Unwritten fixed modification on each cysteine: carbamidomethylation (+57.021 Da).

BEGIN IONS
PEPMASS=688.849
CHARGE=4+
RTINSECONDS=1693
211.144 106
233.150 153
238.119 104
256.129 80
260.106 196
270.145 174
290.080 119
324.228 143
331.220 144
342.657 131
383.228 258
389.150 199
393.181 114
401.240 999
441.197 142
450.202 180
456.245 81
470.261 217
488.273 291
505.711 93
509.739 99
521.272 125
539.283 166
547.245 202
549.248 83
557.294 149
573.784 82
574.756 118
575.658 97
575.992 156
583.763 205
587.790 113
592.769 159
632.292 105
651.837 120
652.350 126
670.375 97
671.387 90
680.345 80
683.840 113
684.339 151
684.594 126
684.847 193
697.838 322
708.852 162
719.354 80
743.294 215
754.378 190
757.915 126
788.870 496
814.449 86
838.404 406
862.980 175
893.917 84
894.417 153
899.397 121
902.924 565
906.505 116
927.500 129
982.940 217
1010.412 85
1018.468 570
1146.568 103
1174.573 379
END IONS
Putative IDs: {"RTSSDHTNPTSPLLVKPSDLSEENK": 0.90}
Modifications: none
Molecular formula: C115H190N34O44
Matched intensity: 30%
Bonds covered: 11 of 24
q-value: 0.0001
Source protein: RalBP1-associated Eps domain-containing protein 1 (Reps1, O54916)
Species: Mus musculus
Annotation: y6 719.354; y9 1018.468; y9++ 509.739; y10 1146.568; y10++ 573.784; y17++ 927.500; b5 547.245; b6++ 342.657; b7++ 393.181; b8 899.397; b8++ 450.202; b10++ 549.248; b11++ 592.769; b13++ 697.838; b14++ 754.378; b8-H2O++ 441.197; b11-H2O++ 583.763; b12-H2O++ 632.292; precursor-NH3++++ 684.594; internal PLL 324.228; precursor-NH3++++ iso1 684.847

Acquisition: Material from Mus musculus was analysed. The sample: strain: B16F10; material: cells; genotype: stable expression of TurboID-MFN2; extract: streptavidin pull-down of biotinylated proteins. Protein cleavage by trypsin. Run on Q Exactive, fragmented with HCD.